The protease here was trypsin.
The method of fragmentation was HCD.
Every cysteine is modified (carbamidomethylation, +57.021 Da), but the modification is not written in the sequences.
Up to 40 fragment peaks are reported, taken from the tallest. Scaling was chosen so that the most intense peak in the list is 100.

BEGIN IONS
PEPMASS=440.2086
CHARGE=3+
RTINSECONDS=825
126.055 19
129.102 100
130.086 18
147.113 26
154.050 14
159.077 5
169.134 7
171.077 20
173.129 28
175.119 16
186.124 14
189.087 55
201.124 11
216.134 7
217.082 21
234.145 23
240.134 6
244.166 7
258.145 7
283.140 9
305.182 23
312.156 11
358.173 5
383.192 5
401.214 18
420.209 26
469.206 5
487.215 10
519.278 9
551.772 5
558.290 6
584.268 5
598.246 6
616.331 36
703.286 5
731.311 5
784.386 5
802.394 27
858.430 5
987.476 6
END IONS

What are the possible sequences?
SEN[+0.9840]GKGEPVDASK [99%]

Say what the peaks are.
y1-H2O+ 129.102; a2+ 189.087; y6+ 616.331; y8+ 802.394; y1+ 147.113; y4+ 420.209; y3+ 305.182; y2+ 234.145; b2+ 217.082; y1-NH3+ 130.086; int GK 186.124; int PVD 312.156; y5+ 519.278; y2-H2O+ 216.134; int GEPV 383.192; b7+ 703.286; y11++ 551.772; int AS 159.077; y8-H2O+ 784.386; int N[+0.9840]GKG 358.173

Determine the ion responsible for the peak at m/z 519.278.
The peak at m/z 519.278 is the ion y5+, which here means the last 5 residues (VDASK), charge 1+.

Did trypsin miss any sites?
Missed cleavages: 1; C-terminal to K5.

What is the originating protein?
APC membrane recruitment protein 2 (AMER2, Q8N7J2), residues 173 to 185.